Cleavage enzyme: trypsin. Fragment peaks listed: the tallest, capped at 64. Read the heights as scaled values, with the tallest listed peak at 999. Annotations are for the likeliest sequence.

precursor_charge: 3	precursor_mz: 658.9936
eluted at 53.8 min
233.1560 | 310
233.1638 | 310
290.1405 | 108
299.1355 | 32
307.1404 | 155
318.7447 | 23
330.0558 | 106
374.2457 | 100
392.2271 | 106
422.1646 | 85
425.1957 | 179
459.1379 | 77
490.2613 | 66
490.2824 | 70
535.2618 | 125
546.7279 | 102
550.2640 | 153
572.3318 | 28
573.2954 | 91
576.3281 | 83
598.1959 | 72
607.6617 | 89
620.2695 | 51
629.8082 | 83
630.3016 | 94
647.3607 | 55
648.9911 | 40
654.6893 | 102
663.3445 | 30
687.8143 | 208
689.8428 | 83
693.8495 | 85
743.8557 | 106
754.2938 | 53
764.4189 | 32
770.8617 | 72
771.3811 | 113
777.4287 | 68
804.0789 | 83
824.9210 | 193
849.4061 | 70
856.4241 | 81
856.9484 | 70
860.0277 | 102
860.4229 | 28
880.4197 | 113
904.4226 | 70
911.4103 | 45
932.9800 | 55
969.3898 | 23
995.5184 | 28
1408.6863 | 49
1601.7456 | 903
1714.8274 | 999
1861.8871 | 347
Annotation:
233.1638,a2
307.1404,y2
374.2457,b3
422.1646,y3
550.2640,y4
629.8082,y10^2
663.3445,y5
743.8557,y12^2
777.4287,b13^2
849.4061,y14-NH3^2
1601.7456,y13
1714.8274,y14
1861.8871,y15
Candidates:
1. IFLDIDDETHIIKDC[+57.0215]K, probability 0.99
Theoretical neutral mass: 1973.9768 Da
Error: -9.0 ppm
Intensity explained: 49%
Bonds covered: 9 of 15
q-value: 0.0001